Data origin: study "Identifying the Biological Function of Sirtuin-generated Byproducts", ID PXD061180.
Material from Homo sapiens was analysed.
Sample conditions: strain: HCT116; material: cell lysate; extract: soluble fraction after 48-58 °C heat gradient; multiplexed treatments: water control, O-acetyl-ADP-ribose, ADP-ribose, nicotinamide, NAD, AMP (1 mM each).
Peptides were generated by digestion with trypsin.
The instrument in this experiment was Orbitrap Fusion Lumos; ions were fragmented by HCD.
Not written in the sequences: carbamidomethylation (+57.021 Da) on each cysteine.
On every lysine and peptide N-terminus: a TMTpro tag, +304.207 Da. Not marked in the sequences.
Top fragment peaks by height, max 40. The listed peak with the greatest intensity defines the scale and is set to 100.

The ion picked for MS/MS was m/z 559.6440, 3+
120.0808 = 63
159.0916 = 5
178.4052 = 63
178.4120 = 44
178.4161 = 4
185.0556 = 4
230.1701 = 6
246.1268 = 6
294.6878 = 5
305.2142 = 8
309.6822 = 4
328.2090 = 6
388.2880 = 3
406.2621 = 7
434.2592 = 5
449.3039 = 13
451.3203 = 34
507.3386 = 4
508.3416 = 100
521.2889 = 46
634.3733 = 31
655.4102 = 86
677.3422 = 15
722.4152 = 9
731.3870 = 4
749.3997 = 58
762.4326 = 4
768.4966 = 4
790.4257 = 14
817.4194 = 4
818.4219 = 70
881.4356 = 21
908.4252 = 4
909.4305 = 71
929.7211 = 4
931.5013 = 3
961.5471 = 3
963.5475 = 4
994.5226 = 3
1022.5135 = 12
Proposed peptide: TDLDCIFGK 99%
Formula: C62[13C]14H123N13[15N]4O22S | Theoretical neutral mass: 1675.9100 Da | Explained intensity: 65% | Bonds covered: 8 of 8 | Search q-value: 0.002 | Protein: PIN2/TERF1-interacting telomerase inhibitor 1 (PINX1, Q96BK5) | Residues: 141-149 | Neutral mass: 1675.910 Da
Interpreted peaks: 451.32 -> y1 | 508.34 -> y2 | 655.41 -> y3 | 328.21 -> y3 2+ | 768.50 -> y4 | 406.26 -> b1 | 521.29 -> b2 | 634.37 -> b3 | 749.40 -> b4 | 909.43 -> b5 | 1022.51 -> b6 | 731.39 -> b4-H2O | 881.44 -> a5 | 994.52 -> a6 | 120.08 -> imm(F) | 305.21 -> cleaved tag